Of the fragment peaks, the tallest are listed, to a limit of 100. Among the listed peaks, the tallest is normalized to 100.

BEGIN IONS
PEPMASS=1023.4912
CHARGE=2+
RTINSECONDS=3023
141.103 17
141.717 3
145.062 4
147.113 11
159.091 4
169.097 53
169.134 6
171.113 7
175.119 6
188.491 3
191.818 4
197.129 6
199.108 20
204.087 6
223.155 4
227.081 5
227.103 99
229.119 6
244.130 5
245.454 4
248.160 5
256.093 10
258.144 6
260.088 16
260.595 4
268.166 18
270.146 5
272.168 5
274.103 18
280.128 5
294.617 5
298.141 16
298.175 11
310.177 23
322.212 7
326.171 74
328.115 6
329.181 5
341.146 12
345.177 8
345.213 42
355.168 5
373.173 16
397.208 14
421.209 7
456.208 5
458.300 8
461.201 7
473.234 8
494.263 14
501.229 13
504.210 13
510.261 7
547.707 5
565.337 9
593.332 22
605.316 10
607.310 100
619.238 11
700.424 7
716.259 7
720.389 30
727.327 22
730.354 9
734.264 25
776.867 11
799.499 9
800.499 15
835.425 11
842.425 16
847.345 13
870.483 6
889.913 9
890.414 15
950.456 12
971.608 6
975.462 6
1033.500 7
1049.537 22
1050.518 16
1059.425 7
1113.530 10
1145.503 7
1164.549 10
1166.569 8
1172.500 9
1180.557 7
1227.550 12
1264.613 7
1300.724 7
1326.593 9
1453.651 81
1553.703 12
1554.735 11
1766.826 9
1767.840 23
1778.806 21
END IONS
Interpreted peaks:
mz,ion
147.113,y1
310.177,y2
510.261,y4
607.310,y5
720.389,y6
835.425,y7
950.456,y8
1113.530,y9
1227.550,y10
1453.651,y12
727.327,y12++
776.867,y13++
1778.806,y15
889.913,y15++
169.097,b2
268.166,b3
494.263,b5
593.332,b6
1326.593,b12
421.209,y3-H2O
141.103,a2
565.337,a6
280.128,internal PAE-H2O
298.141,internal PAE
326.171,internal VPE
341.146,internal PEN
397.208,internal DIPA
504.210,internal PENY
619.238,internal PENYD
734.264,internal PENYDD
890.414,y15++ M+1
Rank 1: APVPEVPENYDDIPAEYK [99%]
Share of listed intensity explained: 51% | Observed mass: 2044.968 Da | Peptide ends: one end was not made by the enzyme | Residues whose order the peaks leave open: A1-P2, P4-E5, P7-E8, A15-E16

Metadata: Peptides were generated by digestion with trypsin. Peptide fragmentation: HCD.